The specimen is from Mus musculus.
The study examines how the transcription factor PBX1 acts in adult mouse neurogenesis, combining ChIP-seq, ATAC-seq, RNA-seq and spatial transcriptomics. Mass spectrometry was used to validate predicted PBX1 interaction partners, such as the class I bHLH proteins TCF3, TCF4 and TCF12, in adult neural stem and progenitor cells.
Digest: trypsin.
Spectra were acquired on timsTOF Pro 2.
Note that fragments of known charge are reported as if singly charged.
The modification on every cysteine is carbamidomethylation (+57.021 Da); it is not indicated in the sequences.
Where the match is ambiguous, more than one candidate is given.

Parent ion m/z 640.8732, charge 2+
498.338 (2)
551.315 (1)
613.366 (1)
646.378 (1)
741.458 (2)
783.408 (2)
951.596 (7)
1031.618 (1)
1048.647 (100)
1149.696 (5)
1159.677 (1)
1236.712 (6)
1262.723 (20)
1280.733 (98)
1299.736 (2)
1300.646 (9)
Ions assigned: 1048.647 is y9, 1280.733 is parent, 951.596 is y8, 1149.696 is y10, 498.338 is y4, 741.458 is y6, 783.408 is b7, 613.366 is y5, 1031.618 is y9-NH3, 551.315 is internal-PPIKD
Assignment: MTPPIKDLLPR
How sure: very high, 99%
Mods: none
Calculated mass: 1279.7322 Da
Error: -0.3 ppm
Explained intensity: 85%
Bond coverage: 6 of 10
Residues whose order the peaks leave open: P4-I5, L8-R11